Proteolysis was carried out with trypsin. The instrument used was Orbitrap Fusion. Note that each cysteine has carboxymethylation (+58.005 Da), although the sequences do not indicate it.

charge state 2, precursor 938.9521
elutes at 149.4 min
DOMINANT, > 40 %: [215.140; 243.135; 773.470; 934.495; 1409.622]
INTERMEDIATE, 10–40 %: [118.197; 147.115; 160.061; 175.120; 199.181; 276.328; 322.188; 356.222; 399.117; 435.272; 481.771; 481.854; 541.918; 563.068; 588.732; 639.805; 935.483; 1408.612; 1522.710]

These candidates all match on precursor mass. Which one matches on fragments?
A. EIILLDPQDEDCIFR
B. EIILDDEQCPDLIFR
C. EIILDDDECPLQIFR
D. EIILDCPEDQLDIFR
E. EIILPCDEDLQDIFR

Answer: C (EIILDDDECPLQIFR).

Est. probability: 99%
Peaks accounted for:
y1: 175.120
a2: 215.140
b2: 243.135
y2: 322.188
b3: 356.222
y3: 435.272
y6: 773.470
y7: 934.495
y11: 1408.612